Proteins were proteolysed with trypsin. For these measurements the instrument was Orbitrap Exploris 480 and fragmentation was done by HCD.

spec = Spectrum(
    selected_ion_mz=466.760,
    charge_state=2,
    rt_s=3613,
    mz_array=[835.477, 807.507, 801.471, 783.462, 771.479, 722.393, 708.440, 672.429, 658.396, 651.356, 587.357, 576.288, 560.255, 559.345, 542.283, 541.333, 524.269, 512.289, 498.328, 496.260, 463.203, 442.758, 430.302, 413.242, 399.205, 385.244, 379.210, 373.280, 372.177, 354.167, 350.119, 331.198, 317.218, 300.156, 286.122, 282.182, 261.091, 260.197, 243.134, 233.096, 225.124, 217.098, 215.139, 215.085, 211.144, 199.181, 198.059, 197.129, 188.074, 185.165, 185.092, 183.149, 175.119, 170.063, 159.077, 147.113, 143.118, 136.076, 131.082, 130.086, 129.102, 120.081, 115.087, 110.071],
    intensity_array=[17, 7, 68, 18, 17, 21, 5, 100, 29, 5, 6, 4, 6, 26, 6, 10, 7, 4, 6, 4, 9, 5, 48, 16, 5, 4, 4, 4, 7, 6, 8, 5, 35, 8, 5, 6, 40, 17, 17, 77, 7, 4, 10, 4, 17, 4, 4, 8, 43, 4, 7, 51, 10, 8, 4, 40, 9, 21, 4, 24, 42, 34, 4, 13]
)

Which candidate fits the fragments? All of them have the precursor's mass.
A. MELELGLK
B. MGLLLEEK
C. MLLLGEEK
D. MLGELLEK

MELELGLK, choice A. b and y ions that find a matching peak: 8 for A, 2 for B, 2 for C and 2 for D.

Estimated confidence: 0.99
Ions assigned:
147.11 y1
260.20 y2
317.22 y3
430.30 y4
559.35 y5
672.43 y6
801.47 y7
261.09 b2
129.10 y1-H2O
130.09 y1-NH3
541.33 y5-H2O
783.46 y7-H2O
233.10 a2
215.14 internal EL-CO
225.12 internal EL-H2O
243.13 internal EL
300.16 internal ELG
354.17 internal ELE-H2O
372.18 internal ELE
413.24 internal LELG